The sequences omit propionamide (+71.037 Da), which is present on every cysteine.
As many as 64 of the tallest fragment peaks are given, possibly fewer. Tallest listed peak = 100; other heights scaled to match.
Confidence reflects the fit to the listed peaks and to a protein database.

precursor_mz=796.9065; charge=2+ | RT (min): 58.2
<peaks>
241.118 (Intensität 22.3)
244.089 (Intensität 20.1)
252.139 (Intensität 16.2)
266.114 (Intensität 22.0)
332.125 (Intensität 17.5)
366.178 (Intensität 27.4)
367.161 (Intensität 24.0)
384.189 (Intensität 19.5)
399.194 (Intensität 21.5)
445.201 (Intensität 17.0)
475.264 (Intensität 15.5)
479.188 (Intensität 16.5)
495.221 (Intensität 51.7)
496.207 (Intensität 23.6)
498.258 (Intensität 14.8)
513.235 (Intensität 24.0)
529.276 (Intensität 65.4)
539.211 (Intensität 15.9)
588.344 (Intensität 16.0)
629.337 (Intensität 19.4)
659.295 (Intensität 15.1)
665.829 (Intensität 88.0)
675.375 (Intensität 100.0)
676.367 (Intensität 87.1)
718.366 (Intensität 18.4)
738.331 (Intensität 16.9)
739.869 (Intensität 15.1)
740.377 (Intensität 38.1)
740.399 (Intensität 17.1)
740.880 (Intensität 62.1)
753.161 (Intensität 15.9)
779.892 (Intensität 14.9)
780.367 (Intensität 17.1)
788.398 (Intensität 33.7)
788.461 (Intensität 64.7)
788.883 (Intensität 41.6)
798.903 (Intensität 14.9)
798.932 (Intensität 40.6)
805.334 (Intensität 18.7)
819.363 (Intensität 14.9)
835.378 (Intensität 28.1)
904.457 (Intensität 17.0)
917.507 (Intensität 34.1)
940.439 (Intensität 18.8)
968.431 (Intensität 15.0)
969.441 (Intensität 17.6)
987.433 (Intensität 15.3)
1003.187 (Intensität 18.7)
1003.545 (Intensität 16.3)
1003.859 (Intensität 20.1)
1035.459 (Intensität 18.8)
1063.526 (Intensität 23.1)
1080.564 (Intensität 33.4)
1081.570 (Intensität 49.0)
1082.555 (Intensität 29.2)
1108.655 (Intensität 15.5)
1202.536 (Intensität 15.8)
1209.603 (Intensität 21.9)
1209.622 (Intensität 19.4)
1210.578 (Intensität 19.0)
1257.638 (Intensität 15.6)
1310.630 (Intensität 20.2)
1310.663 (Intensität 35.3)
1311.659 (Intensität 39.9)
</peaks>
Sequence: NPATEYEISLNSVR (almost certain)
Molecular formula: C68H109N19O25 | Theoretical neutral mass: 1591.7842 Da | Share of listed intensity explained: 37% | Bonds covered: 9 of 13 | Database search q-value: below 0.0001 | From protein: Tenascin-R (TNR, Q92752) | Precursor neutral mass: 1591.798 Da | Cleavage: one end was not made by the enzyme
Peak labels: 675.38 = y6; 788.46 = y7; 495.22 = b5-H2O; 1311.66 = y11 isotope; 1310.66 = y11; 917.51 = y8; 788.40 = precursor-NH3++; 1080.56 = y9; 366.18 = b4-H2O; 367.16 = b4-NH3; 513.24 = b5; 496.21 = b5-NH3; 1063.53 = y9-NH3; 266.11 = b3-NH3; 1209.60 = y10; 384.19 = b4; 805.33 = b7; 588.34 = y5; 475.26 = y4; 987.43 = b9-H2O; 739.87 = y13++

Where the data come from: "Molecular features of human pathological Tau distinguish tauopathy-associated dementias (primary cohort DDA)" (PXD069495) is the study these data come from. Sample from Homo sapiens. The sample: material: cerebral cortex; clinical group: Alzheimer disease; extract: sarkosyl-insoluble fraction. Proteins were subjected to digestion with trypsin. Source instrument: timsTOF Pro.